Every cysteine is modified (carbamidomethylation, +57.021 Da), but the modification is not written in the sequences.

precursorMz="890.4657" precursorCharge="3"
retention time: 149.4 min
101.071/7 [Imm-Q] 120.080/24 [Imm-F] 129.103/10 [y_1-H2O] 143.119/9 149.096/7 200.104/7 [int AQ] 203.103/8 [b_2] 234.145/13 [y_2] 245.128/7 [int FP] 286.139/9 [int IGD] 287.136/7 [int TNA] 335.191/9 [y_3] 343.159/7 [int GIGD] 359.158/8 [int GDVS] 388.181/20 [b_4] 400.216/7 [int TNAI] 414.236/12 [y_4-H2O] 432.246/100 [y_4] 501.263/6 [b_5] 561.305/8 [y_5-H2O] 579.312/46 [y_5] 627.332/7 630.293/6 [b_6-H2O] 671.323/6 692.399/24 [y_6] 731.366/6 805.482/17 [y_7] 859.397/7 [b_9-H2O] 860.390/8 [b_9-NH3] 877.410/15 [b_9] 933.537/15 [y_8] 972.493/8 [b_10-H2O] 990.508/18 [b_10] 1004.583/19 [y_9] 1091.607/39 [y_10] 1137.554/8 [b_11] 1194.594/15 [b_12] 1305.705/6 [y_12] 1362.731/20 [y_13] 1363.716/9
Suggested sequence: TTNAIM(+15.99)TGALFGIGDVSAQLLFPTSK
Estimated confidence: 0.99
Lower-ranked matches: none
Modifications: oxidation on M6 | Chemical formula: C119H193N29O38S | Monoisotopic mass: 2668.3782 Da | Cleavages seen: 18 of 25 | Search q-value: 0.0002 | Source protein: Protein SYM1 (SYM1, Q06563) | Position in protein: 17-42 | Organism: Saccharomyces cerevisiae | Observed mass: 2668.375 Da

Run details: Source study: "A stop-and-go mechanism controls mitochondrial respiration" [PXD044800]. The sample was prepared from Saccharomyces cerevisiae. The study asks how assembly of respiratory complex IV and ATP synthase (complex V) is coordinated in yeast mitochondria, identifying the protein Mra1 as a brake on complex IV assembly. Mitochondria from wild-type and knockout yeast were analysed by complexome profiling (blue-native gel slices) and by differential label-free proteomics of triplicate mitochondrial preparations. Conditions of this sample: material: mitochondria. The peptides come from proteins digested with trypsin. The spectra were recorded on Orbitrap Exploris 480.